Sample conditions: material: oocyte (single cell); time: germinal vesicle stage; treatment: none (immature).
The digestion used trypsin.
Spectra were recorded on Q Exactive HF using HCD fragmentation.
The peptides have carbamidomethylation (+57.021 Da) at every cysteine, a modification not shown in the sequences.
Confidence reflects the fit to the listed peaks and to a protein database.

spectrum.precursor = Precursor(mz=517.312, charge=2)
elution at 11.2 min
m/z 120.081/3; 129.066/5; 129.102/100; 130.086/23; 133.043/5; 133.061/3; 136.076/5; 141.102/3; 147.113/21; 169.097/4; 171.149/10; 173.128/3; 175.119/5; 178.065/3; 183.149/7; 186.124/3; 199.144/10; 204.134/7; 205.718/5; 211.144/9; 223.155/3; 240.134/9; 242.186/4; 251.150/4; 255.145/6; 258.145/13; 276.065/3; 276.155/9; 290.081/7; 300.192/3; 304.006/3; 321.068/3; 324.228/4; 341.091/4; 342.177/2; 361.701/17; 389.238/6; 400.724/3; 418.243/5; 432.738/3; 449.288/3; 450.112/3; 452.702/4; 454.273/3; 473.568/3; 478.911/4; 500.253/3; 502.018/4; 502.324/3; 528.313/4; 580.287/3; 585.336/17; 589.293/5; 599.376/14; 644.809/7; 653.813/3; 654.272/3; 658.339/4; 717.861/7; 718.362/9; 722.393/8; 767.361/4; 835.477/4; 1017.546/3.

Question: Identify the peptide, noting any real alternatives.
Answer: VVLHGPAGVGK [almost certain, 99%]

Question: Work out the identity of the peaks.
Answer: 129.102 y1-H2O; 130.086 y1-NH3; 147.113 y1; 171.149 a2; 186.124 y2-H2O; 199.144 b2; 204.134 y2; 361.701 y8^2+; 418.243 y9^2+; 449.288 b4; 528.313 y6; 585.336 y7; 722.393 y8; 835.477 y9